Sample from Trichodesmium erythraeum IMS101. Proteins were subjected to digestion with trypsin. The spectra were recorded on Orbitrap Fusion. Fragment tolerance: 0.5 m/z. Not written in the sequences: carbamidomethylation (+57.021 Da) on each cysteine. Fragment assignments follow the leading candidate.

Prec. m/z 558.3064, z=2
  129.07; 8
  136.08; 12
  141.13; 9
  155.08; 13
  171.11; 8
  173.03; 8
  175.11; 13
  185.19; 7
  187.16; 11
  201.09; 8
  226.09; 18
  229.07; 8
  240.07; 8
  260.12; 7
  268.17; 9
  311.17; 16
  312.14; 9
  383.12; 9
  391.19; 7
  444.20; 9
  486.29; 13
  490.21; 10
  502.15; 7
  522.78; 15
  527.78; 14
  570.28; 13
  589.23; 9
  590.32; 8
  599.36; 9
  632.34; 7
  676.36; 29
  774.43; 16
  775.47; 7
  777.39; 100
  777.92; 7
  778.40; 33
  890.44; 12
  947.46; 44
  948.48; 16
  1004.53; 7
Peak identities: 175.11 y1; 391.19 y3; 490.21 y4; 589.23 y5; 676.36 y6; 777.39 y7; 890.44 y8; 947.46 y9; 522.78 y10++; 226.09 b3; 141.13 a2; 311.17 a4; 948.48 y9 isotope
Suggested sequence: APGITSVVSER
Match probability: 0.99
Cleavages seen: 9 of 10; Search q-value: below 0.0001